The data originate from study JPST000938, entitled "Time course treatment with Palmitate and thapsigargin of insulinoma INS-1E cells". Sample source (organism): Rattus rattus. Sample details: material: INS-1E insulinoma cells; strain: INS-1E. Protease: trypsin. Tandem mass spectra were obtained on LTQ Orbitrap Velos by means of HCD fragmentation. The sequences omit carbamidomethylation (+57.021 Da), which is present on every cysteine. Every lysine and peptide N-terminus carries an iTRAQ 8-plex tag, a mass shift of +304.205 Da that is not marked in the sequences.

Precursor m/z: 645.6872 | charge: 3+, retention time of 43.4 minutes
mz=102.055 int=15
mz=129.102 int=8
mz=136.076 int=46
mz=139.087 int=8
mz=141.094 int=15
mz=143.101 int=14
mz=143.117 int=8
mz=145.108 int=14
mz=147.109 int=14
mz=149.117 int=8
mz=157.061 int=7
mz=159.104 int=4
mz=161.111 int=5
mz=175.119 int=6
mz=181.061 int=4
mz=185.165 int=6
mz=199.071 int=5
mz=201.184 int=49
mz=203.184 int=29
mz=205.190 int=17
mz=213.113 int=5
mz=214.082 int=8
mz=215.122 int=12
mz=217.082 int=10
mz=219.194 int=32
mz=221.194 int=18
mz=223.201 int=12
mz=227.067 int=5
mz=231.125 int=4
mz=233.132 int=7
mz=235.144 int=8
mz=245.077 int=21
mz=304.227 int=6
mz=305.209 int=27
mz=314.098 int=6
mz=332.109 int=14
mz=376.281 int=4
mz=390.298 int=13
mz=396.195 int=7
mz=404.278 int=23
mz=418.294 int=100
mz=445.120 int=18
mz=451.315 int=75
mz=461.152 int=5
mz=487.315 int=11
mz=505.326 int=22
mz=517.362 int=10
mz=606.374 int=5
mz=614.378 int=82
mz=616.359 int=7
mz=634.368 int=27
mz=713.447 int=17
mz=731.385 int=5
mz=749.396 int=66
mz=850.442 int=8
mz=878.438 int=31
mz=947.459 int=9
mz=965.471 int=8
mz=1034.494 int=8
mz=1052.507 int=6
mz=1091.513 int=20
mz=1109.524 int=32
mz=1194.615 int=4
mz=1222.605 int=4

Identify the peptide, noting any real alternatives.
ISEDESSGLVYK
Match confidence: almost certain, 99%

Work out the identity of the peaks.
immonium E at 102.055, immonium Y at 136.076, int SE-18 at 199.071, int SE at 217.082, int ED-18 at 227.067, int ED at 245.077, intact tag at 305.209, int SED-18 at 314.098, int SED at 332.109, a1 at 390.298, b1 at 418.294, y1 at 451.315, int SEDE at 461.152, b2-18 at 487.315, b2 at 505.326, a3 at 606.374, y2 at 614.378, b3-18 at 616.359, b3 at 634.368, y3 at 713.447, b4-18 at 731.385, b4 at 749.396, a5 at 850.442, b5 at 878.438, b6-18 at 947.459, b6 at 965.471, b7-18 at 1034.494, b7 at 1052.507, b8-18 at 1091.513, b8 at 1109.524, a9 at 1194.615, b9 at 1222.605

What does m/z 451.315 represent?
The peak at m/z 451.315 comes from y1, that is, the last residue (K), charge 1+.

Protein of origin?
Similar to CG31653-PA, isoform CRA_a (Bltp3b, A6IFS5, Rattus norvegicus), residues 974 to 985.

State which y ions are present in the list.
y1, y2 and y3.